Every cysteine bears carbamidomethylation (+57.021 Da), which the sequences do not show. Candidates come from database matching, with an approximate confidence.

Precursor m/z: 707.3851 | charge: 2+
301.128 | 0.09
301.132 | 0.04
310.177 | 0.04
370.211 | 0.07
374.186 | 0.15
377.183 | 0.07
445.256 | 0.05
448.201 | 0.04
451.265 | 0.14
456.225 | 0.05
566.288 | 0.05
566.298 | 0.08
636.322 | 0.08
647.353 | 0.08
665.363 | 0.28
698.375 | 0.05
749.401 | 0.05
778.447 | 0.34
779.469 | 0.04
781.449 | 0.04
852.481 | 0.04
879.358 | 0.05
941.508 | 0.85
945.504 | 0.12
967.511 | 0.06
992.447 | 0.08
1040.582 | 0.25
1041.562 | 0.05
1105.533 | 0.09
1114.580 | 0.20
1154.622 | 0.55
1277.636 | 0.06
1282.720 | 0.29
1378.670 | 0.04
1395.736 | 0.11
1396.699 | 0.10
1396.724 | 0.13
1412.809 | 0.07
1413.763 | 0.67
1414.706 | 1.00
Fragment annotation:
  374.186 b3
  377.183 int. NVY
  451.265 y3
  456.225 b4-NH3
  566.298 y4
  636.322 b5
  647.353 y5-H2O
  665.363 y5
  698.375 precursor-H2O²⁺
  749.401 b6
  778.447 y6
  941.508 y7
  1040.582 y8
  1154.622 y9
  1282.720 y10
  1413.763 precursor
Best match: MKNVYIVDYIR
Est. probability: 99%
Modifications: none
Theoretical neutral mass: 1412.7486 Da
Precursor mass error: +5.0 ppm
Share of listed intensity explained: 60%
Backbone bonds with an ion: 8 of 10
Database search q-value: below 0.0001
Protein's organism: Chryseobacterium nematophagum
Precursor neutral mass: 1412.756 Da
Order not shown by the fragments: Y9-R11
Looks chimeric with: HYFDASTGLLYK, charge 2, m/z 707.86; its peaks: b2 301.132, y2 310.177, b3 448.201, y7 781.449, y8 852.481, y9 967.511, b9 992.447, b10 1105.533, y10 1114.580, y11 1277.636

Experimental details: Material from Chryseobacterium nematophagum was analysed. Conditions of this sample: material: culture supernatant (secreted proteins); time: overnight culture; extract: TCA precipitation. The peptides result from digestion with trypsin. Mass spectrometer: timsTOF HT.